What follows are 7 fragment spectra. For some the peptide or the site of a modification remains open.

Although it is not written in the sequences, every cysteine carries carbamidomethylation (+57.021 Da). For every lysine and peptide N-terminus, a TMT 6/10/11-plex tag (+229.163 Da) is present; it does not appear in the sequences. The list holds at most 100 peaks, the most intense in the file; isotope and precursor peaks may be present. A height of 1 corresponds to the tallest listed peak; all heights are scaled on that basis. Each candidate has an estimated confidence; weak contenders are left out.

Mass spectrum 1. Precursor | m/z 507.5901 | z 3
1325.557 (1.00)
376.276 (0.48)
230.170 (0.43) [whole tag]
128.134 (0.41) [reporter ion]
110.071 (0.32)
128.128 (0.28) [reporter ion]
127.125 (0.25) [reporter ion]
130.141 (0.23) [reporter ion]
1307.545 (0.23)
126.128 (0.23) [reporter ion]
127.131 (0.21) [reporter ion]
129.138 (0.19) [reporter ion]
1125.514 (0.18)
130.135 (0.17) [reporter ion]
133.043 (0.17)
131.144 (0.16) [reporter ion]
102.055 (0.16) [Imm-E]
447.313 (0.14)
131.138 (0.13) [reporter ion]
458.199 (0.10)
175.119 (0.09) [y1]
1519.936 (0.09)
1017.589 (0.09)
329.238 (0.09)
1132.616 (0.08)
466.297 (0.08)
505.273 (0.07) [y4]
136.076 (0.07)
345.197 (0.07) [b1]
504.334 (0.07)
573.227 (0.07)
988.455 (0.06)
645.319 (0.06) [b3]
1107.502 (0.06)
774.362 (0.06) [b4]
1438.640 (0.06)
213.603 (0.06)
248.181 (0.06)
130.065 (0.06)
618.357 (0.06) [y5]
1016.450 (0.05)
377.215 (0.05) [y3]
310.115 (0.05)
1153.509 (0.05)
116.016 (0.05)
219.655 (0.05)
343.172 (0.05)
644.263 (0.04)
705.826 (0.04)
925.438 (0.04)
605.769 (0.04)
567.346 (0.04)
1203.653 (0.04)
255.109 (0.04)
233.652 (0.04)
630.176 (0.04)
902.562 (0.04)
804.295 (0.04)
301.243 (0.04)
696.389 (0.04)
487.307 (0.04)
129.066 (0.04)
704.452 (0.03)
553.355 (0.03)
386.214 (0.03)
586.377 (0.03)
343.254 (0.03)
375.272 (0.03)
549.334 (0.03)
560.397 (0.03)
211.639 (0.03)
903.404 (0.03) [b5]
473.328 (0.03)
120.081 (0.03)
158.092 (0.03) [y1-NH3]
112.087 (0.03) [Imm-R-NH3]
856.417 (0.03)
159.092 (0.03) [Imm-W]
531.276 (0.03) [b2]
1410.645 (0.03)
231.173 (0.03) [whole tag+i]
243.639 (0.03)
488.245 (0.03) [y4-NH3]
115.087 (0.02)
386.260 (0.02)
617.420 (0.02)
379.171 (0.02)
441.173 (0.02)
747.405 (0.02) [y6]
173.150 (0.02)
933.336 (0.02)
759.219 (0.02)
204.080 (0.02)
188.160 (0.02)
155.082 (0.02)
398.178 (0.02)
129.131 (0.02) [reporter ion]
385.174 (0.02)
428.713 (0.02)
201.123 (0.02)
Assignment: DWNEELQTTR, 90%
Theoretical neutral mass: 1519.7470 Da

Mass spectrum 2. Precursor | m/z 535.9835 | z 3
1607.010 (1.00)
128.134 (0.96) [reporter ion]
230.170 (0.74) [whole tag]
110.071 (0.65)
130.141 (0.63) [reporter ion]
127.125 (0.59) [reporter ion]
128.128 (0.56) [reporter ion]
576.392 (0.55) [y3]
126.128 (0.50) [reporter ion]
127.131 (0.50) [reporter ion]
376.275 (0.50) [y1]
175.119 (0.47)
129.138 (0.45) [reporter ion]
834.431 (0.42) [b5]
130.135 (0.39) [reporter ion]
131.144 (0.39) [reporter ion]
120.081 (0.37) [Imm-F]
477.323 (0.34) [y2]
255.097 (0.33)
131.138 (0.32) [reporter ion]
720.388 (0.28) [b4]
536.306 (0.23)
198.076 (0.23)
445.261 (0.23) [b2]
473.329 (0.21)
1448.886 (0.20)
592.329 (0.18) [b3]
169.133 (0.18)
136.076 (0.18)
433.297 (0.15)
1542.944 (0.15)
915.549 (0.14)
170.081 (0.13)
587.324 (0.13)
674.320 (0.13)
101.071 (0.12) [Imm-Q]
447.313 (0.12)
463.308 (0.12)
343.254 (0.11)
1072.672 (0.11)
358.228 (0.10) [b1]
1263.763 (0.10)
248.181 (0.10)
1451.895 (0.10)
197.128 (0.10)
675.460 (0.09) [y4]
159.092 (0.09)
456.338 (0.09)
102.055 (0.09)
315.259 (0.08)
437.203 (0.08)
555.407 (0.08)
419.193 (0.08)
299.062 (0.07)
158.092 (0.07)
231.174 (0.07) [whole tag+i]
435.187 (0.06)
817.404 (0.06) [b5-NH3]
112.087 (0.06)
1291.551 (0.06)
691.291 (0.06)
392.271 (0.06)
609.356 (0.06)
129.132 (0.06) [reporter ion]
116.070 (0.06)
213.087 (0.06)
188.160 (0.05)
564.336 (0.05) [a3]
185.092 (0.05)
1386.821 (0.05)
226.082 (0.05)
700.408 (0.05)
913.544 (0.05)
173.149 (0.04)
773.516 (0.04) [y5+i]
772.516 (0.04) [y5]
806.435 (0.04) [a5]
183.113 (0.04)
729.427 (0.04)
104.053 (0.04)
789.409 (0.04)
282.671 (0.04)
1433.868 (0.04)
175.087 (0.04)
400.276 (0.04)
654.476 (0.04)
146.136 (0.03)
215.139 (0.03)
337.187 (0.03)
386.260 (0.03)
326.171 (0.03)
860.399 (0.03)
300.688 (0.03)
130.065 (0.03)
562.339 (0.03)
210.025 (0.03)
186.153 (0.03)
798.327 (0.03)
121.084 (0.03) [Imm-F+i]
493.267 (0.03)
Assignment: QSFQNPVVTK, 99%
Theoretical neutral mass: 1604.9292 Da

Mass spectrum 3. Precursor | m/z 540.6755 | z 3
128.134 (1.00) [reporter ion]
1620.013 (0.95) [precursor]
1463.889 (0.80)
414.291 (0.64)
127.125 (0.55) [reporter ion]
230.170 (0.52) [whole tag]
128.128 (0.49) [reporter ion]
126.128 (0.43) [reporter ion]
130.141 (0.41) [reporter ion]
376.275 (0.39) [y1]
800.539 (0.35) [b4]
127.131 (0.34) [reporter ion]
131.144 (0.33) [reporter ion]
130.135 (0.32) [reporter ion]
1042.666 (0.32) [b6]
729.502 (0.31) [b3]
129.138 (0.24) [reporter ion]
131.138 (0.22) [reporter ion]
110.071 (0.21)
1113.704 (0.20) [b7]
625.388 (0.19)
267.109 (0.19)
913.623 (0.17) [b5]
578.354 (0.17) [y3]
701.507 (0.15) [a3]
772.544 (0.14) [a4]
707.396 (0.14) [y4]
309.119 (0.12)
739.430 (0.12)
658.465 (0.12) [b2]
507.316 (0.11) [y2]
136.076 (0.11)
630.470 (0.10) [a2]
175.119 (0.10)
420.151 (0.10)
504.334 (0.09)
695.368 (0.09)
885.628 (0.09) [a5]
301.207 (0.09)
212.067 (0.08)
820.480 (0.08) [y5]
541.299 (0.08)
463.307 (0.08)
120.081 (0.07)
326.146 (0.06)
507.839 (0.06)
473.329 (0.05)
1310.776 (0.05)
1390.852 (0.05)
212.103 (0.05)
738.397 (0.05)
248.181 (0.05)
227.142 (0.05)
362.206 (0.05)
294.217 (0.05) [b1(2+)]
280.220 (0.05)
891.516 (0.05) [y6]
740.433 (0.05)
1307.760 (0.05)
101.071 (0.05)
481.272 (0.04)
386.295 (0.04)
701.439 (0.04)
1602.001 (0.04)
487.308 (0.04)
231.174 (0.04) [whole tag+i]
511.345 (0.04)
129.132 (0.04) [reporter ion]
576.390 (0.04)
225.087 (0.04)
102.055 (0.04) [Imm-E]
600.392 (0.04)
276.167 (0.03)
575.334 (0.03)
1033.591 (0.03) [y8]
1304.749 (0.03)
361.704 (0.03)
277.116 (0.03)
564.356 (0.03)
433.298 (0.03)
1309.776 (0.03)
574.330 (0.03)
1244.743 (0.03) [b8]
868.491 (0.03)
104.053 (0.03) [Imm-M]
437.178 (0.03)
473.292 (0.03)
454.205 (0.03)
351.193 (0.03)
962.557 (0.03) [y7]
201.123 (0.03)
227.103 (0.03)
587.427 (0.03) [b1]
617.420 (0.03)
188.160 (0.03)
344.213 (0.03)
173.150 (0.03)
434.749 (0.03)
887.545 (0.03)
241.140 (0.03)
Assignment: KAAALEAMK, 99%
Theoretical neutral mass: 1619.0049 Da

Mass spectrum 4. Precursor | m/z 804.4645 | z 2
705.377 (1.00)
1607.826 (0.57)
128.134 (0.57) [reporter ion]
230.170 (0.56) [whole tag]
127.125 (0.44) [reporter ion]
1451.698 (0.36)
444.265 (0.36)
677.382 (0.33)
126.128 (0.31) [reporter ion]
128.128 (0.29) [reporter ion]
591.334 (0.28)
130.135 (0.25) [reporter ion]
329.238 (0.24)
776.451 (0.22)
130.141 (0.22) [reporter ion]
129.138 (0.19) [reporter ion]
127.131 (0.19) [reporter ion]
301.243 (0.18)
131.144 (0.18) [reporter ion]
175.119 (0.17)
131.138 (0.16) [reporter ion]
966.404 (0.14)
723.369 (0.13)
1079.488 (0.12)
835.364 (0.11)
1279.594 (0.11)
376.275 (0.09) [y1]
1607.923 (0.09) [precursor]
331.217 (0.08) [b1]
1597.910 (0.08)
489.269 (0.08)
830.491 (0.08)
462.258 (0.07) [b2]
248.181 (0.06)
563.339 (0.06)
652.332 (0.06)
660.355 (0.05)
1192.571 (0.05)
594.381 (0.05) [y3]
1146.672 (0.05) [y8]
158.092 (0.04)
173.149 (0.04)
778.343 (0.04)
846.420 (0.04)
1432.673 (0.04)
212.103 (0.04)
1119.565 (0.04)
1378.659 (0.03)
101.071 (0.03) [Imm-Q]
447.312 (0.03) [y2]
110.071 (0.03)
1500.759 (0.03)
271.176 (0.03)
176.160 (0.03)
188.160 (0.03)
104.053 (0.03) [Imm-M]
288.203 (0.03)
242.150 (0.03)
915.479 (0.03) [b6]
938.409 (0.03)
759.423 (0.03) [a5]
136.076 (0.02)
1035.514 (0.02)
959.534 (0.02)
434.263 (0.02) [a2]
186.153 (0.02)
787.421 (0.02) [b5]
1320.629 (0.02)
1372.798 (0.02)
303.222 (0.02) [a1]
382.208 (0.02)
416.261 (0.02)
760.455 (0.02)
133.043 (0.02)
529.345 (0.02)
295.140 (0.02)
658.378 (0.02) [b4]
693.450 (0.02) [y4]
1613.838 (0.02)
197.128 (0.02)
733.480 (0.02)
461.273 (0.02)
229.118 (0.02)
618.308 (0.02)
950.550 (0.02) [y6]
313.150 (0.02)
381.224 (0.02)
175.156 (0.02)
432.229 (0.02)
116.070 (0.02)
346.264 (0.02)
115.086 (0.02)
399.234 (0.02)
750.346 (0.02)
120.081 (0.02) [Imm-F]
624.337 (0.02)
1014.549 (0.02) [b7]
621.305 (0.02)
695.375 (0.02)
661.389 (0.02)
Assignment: TMPVEQVFAK, 90%
Theoretical neutral mass: 1606.9158 Da

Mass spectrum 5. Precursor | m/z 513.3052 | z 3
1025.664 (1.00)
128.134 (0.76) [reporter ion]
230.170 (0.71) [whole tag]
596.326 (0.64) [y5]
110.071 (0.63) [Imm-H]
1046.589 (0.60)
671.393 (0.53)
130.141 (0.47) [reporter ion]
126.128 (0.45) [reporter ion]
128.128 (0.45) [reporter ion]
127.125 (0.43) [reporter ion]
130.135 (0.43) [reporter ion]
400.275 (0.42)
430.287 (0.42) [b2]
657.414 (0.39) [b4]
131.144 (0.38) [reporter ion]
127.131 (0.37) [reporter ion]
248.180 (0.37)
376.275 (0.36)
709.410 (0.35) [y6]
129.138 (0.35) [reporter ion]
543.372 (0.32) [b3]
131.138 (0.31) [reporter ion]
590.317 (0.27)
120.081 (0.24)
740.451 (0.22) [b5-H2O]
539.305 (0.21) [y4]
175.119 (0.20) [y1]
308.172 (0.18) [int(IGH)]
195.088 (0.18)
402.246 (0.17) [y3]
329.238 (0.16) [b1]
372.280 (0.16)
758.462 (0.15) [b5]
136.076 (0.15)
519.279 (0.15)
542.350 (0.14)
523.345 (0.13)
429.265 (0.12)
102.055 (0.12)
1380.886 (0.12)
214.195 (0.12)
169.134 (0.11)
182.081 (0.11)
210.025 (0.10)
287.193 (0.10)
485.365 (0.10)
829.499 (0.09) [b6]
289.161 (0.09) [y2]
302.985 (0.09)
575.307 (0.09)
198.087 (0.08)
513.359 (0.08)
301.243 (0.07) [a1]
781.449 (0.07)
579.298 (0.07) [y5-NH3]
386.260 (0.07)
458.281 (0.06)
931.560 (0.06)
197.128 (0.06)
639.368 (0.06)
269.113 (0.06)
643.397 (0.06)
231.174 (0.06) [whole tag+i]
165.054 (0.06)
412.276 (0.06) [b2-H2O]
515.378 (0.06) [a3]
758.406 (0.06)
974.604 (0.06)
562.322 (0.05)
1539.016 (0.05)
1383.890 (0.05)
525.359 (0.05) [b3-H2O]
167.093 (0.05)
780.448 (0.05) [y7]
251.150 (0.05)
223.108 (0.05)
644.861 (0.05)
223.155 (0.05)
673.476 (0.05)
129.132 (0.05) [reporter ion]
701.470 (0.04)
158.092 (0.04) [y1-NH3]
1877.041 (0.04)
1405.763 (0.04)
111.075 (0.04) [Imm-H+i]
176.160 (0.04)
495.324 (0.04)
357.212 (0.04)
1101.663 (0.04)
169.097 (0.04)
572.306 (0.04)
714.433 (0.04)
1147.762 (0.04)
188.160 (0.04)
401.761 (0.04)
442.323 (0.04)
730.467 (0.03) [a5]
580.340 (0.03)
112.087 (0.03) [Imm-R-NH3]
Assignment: VTINTAIGHINR, 99%
Theoretical neutral mass: 1536.8939 Da

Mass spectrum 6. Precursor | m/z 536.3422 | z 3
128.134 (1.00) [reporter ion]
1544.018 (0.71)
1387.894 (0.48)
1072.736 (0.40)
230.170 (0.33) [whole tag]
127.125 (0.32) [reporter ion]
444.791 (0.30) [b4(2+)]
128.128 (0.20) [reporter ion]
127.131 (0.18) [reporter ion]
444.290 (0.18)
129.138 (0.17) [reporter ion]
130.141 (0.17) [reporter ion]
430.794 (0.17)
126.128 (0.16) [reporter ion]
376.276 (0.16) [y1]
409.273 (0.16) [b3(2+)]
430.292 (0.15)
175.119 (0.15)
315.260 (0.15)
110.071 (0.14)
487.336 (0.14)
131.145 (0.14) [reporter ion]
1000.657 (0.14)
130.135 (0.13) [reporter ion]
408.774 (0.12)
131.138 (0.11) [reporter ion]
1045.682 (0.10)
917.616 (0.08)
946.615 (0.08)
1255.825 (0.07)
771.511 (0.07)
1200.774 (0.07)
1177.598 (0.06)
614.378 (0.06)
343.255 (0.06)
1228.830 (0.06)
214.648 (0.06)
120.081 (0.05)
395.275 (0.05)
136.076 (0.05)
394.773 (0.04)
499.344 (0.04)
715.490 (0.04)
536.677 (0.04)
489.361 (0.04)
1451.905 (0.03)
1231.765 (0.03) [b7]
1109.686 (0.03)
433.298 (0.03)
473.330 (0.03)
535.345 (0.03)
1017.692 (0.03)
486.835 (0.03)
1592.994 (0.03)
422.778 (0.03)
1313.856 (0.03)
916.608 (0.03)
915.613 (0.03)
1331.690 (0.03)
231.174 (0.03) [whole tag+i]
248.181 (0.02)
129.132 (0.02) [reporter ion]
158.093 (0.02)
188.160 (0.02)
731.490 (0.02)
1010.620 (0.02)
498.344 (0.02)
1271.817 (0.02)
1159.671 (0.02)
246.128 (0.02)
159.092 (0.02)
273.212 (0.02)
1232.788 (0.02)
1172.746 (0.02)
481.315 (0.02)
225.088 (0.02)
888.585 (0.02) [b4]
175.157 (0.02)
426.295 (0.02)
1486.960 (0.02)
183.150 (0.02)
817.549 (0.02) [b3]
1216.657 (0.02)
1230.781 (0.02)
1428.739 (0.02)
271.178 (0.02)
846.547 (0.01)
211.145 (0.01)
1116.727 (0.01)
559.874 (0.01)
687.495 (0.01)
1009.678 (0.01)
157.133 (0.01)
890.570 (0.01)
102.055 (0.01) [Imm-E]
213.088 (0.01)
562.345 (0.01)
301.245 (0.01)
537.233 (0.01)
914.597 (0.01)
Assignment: KVMATIEK, 55%

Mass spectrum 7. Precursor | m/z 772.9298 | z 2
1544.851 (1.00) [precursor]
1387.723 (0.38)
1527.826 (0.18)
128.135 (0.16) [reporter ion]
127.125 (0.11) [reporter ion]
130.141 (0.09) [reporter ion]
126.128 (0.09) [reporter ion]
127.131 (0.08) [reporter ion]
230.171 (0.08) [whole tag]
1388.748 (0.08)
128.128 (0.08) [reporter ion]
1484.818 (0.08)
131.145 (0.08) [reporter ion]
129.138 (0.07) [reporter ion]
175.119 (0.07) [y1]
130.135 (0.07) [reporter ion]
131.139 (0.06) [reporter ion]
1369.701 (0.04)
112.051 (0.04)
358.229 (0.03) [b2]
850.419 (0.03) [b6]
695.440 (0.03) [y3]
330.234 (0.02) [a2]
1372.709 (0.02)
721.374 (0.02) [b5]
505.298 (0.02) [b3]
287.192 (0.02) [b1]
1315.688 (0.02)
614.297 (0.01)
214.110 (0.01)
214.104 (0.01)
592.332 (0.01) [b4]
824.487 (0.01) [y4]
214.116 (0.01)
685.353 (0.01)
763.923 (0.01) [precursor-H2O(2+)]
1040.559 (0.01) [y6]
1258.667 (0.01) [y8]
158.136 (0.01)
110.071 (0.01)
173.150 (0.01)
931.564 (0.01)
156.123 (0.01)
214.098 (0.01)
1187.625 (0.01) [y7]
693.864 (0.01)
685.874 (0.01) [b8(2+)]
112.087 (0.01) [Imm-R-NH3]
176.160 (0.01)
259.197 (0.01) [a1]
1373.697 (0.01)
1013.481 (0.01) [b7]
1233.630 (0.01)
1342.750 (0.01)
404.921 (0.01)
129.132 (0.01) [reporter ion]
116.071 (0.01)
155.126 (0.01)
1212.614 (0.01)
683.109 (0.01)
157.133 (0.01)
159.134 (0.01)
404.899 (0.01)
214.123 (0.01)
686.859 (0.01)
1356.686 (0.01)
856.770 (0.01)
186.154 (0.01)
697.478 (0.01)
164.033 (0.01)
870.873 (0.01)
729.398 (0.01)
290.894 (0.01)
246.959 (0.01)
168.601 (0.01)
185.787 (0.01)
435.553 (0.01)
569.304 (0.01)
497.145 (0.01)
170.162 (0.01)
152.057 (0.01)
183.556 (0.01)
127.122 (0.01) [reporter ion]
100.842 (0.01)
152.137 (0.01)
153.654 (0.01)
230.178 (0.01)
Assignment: GAFSEEYKR, 90%
Theoretical neutral mass: 1543.8400 Da

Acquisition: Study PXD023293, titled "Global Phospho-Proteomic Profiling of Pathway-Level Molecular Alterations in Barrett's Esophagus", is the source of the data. The sample was sourced from Homo sapiens. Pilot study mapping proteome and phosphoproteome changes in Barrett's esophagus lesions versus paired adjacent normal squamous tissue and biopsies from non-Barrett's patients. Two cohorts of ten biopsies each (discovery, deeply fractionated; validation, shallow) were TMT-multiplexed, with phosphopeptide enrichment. The proteins underwent trypsin digestion. MS instrument: Q Exactive HF-X. The software merged each recognised isotope cluster into one peak at charge 1.